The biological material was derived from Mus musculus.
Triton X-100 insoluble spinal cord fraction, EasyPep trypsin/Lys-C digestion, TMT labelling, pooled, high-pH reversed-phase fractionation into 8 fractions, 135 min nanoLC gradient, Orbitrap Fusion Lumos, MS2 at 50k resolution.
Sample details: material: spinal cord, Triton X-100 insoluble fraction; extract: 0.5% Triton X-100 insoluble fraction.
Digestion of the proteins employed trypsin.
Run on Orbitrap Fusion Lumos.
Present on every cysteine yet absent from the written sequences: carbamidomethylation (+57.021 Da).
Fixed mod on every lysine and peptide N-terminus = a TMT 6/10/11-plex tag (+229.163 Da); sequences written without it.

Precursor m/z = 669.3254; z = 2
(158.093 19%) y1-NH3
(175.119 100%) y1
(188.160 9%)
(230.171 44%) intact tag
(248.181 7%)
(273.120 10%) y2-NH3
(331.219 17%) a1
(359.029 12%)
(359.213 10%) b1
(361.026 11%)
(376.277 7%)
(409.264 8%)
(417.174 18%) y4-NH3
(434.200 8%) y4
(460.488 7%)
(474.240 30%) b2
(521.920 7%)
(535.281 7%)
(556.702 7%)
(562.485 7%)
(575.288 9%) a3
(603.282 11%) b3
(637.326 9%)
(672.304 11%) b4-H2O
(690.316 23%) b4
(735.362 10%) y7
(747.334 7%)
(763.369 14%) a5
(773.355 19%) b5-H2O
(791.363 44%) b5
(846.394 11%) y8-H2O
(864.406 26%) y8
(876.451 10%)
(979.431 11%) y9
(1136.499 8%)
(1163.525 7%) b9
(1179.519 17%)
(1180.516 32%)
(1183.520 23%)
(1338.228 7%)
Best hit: EDESTISGDR, very strong
Calculated monoisotopic mass: 1336.6309 Da
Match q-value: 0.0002
Order not fixed by the main ion series: S7-D9